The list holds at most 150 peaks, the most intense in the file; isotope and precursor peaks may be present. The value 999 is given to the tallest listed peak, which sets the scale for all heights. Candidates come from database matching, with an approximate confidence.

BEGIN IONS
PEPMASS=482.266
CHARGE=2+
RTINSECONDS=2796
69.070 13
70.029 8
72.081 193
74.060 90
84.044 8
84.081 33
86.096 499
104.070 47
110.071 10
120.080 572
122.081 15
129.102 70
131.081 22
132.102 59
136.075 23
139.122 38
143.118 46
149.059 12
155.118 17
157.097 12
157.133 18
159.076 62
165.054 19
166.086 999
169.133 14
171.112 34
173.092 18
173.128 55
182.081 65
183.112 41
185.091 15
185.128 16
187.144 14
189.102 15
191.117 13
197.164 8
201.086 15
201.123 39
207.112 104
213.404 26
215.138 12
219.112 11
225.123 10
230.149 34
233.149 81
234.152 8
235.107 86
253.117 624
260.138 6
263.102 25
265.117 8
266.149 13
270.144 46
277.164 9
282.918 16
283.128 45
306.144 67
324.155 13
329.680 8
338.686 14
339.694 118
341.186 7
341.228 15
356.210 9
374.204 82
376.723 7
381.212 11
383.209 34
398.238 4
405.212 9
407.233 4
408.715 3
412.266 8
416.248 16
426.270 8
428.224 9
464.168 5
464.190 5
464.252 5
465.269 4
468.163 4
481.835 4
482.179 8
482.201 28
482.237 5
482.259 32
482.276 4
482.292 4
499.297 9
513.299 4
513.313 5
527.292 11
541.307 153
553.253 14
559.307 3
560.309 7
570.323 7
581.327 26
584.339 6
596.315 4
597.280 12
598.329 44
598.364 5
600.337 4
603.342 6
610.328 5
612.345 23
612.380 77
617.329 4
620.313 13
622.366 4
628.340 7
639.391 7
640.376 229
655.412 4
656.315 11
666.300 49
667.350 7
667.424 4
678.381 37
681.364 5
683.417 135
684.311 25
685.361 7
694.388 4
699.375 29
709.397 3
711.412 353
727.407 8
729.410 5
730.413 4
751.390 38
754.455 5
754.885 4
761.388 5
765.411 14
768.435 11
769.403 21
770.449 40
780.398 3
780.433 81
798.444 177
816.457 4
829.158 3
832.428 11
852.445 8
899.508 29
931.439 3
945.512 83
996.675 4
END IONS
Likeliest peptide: IARAEVASF
Match confidence: almost certain, 99%
Also possible: none
Mods: none
Elemental formula: C43H70N12O13
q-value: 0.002
Observed mass: 962.517 Da
Fragment annotation: 72.081 -> imm. V, 84.044 -> imm. E-H2O, 86.096 -> imm. L/I, 120.080 -> imm. F, 131.081 -> internal AS-CO, 143.118 -> internal VA-CO, 157.133 -> a2, 159.076 -> internal AS, 166.086 -> y1, 171.112 -> internal VA, 173.092 -> internal AE-CO, 185.128 -> b2, 201.086 -> internal AE, 235.107 -> y2-H2O, 253.117 -> y2, 306.144 -> y3-H2O, 324.155 -> y3, 341.228 -> b3, 356.210 -> b7++, 405.212 -> y4-H2O, 412.266 -> b4, 428.224 -> internal ARAE, 513.313 -> a5, 541.307 -> b5, 612.380 -> a6, 622.366 -> b6-H2O, 640.376 -> b6, 683.417 -> a7, 694.388 -> b7-NH3, 711.412 -> b7, 761.388 -> y7-H2O, 770.449 -> a8, 780.433 -> b8-H2O, 798.444 -> b8, 832.428 -> y8-H2O

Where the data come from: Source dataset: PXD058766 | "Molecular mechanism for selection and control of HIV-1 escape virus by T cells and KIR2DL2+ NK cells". The study covers Homo sapiens and Human immunodeficiency virus 1. Sample conditions: strain: CD4.221-C*12:02; material: B lymphoblastoid cells; treatment: HIV-1 NL4-3 infection; genotype: virus wild type; time: 3 days post infection; extract: HLA class I peptides (W6/32 immunoprecipitation); fraction: even fraction pool. The spectra come from peptides that were not subjected to protease digestion. Acquired on Q Exactive HF.